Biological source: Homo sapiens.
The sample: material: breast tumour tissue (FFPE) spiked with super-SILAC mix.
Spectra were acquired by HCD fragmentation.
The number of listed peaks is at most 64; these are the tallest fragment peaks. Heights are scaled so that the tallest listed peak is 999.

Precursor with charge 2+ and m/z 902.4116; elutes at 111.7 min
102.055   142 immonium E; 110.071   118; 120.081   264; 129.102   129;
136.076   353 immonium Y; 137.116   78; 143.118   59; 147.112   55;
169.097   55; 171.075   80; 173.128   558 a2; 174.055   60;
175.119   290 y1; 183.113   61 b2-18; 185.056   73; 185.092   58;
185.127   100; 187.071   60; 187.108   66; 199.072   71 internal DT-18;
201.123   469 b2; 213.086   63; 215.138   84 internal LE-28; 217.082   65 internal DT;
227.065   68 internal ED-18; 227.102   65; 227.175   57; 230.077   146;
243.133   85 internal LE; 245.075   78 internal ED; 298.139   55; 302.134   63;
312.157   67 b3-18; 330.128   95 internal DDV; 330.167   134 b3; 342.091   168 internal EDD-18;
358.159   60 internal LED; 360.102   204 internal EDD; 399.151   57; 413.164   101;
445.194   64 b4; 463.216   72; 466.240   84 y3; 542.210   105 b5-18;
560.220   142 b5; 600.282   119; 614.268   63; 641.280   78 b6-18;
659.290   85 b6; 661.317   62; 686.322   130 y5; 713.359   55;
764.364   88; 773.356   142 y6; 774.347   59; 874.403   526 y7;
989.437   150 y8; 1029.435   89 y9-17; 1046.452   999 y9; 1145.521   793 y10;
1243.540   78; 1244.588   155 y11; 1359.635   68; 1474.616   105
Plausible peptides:
1. SLEDDVVGDTSGYYQR, high
Modifications: none; Chemical formula: C76H114N20O31; Monoisotopic mass: 1802.7959 Da; Error: +7.1 ppm; Bond coverage: 12 of 15; Source protein: Annexin A5 (ANXA5, P08758); Organism: Homo sapiens; Residues whose order the peaks leave open: S1-L2, G12-Y13, Y14-Q15